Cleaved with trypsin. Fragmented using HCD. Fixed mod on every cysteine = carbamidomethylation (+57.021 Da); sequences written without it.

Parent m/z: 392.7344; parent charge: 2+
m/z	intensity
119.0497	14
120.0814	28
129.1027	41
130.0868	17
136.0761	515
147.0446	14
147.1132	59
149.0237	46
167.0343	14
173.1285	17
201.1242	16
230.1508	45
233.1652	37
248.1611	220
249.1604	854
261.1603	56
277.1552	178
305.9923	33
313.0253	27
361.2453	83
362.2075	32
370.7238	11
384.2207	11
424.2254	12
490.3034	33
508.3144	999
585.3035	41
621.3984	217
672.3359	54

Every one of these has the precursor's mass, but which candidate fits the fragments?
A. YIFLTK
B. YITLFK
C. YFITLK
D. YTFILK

YIFLTK, listed as A.

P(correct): 0.99
Ions assigned:
  120.0814 imm F
  129.1027 y1-H2O
  130.0868 y1-NH3
  136.0761 imm Y
  147.1132 y1
  230.1508 y2-H2O
  233.1652 int(IF-CO)
  248.1611 y2
  249.1604 a2
  261.1603 int(IF)
  277.1552 b2
  361.2453 y3
  362.2075 int(FLT)
  384.2207 prec-NH3 2+
  424.2254 b3
  490.3034 y4-H2O
  508.3144 y4
  621.3984 y5